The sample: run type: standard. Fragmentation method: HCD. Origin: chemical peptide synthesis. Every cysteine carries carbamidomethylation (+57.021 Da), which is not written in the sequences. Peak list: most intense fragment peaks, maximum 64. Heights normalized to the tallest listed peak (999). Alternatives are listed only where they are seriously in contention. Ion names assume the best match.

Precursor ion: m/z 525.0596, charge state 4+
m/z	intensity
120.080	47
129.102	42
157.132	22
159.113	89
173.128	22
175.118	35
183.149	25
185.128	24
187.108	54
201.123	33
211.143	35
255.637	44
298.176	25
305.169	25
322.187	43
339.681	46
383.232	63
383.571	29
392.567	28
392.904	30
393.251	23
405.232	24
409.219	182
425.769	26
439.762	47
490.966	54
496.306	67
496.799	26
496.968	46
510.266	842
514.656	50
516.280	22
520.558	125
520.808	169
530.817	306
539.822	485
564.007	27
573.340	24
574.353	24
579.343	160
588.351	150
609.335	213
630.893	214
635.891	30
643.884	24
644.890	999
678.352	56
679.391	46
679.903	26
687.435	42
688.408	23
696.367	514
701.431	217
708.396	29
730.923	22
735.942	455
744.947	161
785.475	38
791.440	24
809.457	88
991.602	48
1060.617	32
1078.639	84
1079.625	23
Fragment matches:
ion	m/z
y1 +R	175.12
y2 +F	322.19
y3 +S	409.22
y4 +T	510.27
y4^2	255.64
y5 +V	609.34
y5^2	305.17
y6 +S	696.37
y7 +L	809.46
y7^2	405.23
b2 +LA	185.13
b8^2	439.76
b9 +L	991.60
b9^2	496.31
b10 +S	1078.64
b10^2	539.82
b11^2 +P	588.35
b11^3	392.57
b12^2 +L	644.89
b13^2 +L	701.43
b14^2 +S	744.95
b14^3	496.97
y6-H2O	678.35
y6-H2O^2	339.68
y7-H2O	791.44
b10-H2O	1060.62
b10-H2O^2	530.82
b11-H2O^2	579.34
b12-H2O^2	635.89
b14-H2O^2	735.94
b15-H2O^2	785.48
a2	157.13
precursor-H2O^4	520.56
precursor-NH3^4	520.81
int SV-CO	159.11
int LS-CO	173.13
int PL-CO	183.15
int SV	187.11
int LS	201.12
int PL	211.14
int LSP	298.18
F immonium	120.08
b11^3+i	392.90
ID: LALSRHSLLSPLLSVTSFR
Est. probability: 99%
Modifications: none; Elemental formula: C95H161N27O26; Calculated mass: 2096.2106 Da; Explained intensity: 88%; Residues the ladder does not order: L1-A2, L3-L8